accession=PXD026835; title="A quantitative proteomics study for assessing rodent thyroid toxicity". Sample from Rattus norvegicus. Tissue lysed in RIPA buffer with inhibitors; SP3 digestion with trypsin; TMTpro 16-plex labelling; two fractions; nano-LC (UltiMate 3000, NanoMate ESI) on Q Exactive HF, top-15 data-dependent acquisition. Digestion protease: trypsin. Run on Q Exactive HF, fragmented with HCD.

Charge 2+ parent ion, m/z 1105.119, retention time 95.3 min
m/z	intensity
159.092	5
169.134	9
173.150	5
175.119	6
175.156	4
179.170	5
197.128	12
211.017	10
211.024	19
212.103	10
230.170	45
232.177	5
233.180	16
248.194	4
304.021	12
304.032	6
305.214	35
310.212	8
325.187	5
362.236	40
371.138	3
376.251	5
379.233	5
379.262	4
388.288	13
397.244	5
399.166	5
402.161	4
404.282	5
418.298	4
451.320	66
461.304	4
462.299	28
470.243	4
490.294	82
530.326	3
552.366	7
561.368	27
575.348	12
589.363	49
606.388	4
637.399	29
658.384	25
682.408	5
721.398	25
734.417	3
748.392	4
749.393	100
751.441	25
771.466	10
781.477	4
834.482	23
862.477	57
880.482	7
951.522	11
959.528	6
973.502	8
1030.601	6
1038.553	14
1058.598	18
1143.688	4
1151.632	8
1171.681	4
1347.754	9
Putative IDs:
1. [TMTpro]-GQVC[Carbamidomethyl]LPVISAENWK[TMTpro]	confident
PTMs: a TMTpro tag on the N-terminus, carbamidomethylation on C4 and a TMTpro tag on K14
Chemical formula: C87[13C]14H163N21[15N]4O27S
Share of listed intensity explained: 72%
From protein: Ubiquitin-conjugating enzyme E2L 3 (Ube2l3, A0ABK0LLL1)
Taxon: Rattus norvegicus
Measured neutral mass: 2208.223 Da
Identified fragments:
159.092	5	immonium W
169.134	9	int. PV-CO
173.150	5	?
175.119	6	?
175.156	4	?
179.170	5	?
197.128	12	int. PV
211.017	10	?
211.024	19	?
212.103	10	?
230.170	45	?
232.177	5	?
233.180	16	?
248.194	4	?
304.021	12	?
304.032	6	?
305.214	35	intact tag
310.212	8	int. LPV
325.187	5	?
362.236	40	b1
371.138	3	?
376.251	5	?
379.233	5	?
379.262	4	?
388.288	13	?
397.244	5	int. PVIS
399.166	5	?
402.161	4	int. SAEN
404.282	5	?
418.298	4	?
451.320	66	y1
461.304	4	?
462.299	28	a2
470.243	4	int. VC[Carbamidomethyl]LP
490.294	82	b2
530.326	3	?
552.366	7	?
561.368	27	a3
575.348	12	?
589.363	49	b3
606.388	4	?
637.399	29	y2
658.384	25	?
682.408	5	?
721.398	25	a4
734.417	3	y3-NH3
748.392	4	?
749.393	100	b4
751.441	25	y3
771.466	10	?
781.477	4	?
834.482	23	a5
862.477	57	b5
880.482	7	y4
951.522	11	y5
959.528	6	b6
973.502	8	?
1030.601	6	a7
1038.553	14	y6
1058.598	18	b7
1143.688	4	a8
1151.632	8	y7
1171.681	4	b8
1347.754	9	y9